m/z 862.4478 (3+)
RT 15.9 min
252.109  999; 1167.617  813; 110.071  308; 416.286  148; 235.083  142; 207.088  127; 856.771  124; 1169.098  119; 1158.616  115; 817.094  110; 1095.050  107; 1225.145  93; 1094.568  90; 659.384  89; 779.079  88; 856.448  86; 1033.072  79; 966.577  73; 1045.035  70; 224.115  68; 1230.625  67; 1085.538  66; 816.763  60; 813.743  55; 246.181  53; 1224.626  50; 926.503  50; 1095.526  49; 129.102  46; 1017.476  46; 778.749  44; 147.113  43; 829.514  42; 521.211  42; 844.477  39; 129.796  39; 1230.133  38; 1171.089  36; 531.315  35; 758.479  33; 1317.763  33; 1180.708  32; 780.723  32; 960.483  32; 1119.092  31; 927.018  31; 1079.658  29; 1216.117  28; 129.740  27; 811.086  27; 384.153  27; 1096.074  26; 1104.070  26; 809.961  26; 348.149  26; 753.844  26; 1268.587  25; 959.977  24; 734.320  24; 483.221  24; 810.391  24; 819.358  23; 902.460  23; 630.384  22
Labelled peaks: immonium H at 110.071 | y1-H2O at 129.102 | y1 at 147.113 | a2 at 224.115 | b2-NH3 at 235.083 | y2 at 246.181 | b2 at 252.109 | int NPGD at 384.153 | y4 at 416.286 | int PGDNV at 483.221 | b5 at 521.211 | y5 at 531.315 | y6 at 630.384 | y12 2+ at 659.384 | b7 at 734.320 | b14 2+ at 753.844 | y7 at 758.479 | y22 3+ at 778.749 | y22 3+ 13C at 779.079 | b15 2+ at 810.391 | y23 3+ at 816.763 | y23 3+ 13C at 817.094 | y8 at 829.514 | prec-H2O 3+ at 856.448 | prec-NH3 3+ at 856.771 | y17 2+ at 926.503 | y9 at 966.577 | y19 2+ at 1033.072 | y10 at 1079.658 | b20 2+ at 1085.538 | y21 2+ at 1119.092 | y22-H2O 2+ at 1158.616 | y22 2+ at 1167.617 | y11 at 1180.708 | y23-NH3 2+ at 1216.117 | y23 2+ at 1224.626 | y12 at 1317.763
Possible identities:
  HNPGDNVYAGKDHTLHAKVDGIVK | firm, 99%
Modifications: none
Molecular formula: C113H177N35O35
Calculated monoisotopic mass: 2584.3146 Da
Precursor error: +2.7 ppm
Intensity explained: 76%
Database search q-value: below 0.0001
From protein: Large ribosomal subunit protein bL27 (rpmA, F0RE86)
Taxon: Cellulophaga lytica

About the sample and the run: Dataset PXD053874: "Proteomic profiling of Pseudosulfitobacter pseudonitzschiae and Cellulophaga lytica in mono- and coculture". Species in the dataset: Cellulophaga lytica and Pseudosulfitobacter pseudonitzschiae. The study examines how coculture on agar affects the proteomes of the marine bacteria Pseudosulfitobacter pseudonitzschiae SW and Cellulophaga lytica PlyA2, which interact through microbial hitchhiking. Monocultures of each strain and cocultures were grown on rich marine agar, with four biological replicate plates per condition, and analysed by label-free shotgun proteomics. Recorded for this sample: material: cells from agar colonies; medium: RMAR agar (1.2% agar). The protein sample was treated with trypsin for digestion. Instrument: Orbitrap Exploris 480, HCD.